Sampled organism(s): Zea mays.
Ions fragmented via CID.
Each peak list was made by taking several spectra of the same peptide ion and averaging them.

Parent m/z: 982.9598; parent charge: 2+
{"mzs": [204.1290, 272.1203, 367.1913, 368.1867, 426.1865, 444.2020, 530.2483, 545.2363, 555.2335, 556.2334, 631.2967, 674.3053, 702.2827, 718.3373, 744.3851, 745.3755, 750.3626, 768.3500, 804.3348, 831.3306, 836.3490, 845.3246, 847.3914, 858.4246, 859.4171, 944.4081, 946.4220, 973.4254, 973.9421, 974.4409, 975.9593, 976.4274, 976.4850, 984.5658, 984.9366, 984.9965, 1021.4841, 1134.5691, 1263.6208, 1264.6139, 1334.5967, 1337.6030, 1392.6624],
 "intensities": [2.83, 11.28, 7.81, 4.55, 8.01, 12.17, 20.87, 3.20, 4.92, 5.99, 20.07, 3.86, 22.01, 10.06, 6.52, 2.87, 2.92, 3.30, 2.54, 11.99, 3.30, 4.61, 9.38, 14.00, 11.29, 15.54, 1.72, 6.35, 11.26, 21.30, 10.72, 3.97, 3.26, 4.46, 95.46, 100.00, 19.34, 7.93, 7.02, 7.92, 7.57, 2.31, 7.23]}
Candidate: N(deam)GVATEEELYNITYYGK
P(correct): 99%
Alternatives: none
PTMs: deamidation on N1
Calculated mass: 1963.9051 Da
Intensity explained: 49%
Bonds covered: 12 of 16
Peak assignments: b7+ at 702.28, parent-NH3++ at 974.44, y4+ at 530.25, y5+ at 631.30, y8+ at 1021.48, b9+ at 944.41, y7+ at 858.42, b5+ at 444.20, b8+ at 831.33, y7+ isotope at 859.42, b3+ at 272.12, parent-H2O++ at 973.94, y14++ at 847.39, b5-H2O+ at 426.19, y9+ at 1134.57, y10+ isotope at 1264.61, y3+ at 367.19, b12+ at 1334.60, y11+ at 1392.66, y10+ at 1263.62, y6+ at 744.39, b6-H2O+ at 555.23, y2+ at 204.13